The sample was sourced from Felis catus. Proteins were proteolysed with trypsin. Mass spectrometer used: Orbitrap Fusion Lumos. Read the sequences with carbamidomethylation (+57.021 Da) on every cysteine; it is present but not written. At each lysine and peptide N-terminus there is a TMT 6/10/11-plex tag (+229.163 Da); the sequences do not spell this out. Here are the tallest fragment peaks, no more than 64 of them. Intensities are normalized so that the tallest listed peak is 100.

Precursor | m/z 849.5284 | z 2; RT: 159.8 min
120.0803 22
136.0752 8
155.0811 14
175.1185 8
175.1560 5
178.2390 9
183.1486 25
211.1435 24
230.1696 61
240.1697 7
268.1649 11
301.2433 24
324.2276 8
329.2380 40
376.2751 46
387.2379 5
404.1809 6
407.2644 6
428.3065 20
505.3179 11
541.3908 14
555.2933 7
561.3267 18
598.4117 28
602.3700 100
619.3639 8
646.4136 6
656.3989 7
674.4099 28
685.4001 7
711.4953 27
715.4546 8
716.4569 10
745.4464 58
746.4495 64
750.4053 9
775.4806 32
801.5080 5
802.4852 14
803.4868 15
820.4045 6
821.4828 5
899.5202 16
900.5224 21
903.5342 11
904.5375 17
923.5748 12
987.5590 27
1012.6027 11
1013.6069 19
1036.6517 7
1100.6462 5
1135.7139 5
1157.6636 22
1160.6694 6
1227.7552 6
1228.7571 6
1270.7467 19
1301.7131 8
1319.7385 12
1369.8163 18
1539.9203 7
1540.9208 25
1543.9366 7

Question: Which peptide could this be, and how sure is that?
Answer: VVLGIPDIVIGFAR
Confidence: firm, 99%

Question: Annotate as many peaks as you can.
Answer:
cleaved tag 230.1696
b1 329.2380
y7 775.4806
b4 598.4117
y9 987.5590
b5 711.4953
a1 301.2433
immonium F 120.0803
y11 1157.6636
b2 428.3065
y12 1270.7467
y13 1369.8163
b3 541.3908
b7 923.5748
int(GIP) 268.1649
y1 175.1185
b8 1036.6517
y10 1100.6462
Likely interfering peptide: VMTIAPGLFGTPLLTSLPEK/3 at m/z 848.50, with y1 376.2751, y2 505.3179, b3 561.3267, y3 602.3700, b4 674.4099, y4 715.4546, b5 745.4464, y5 802.4852, b7 899.5202, y6 903.5342, b8 1012.6027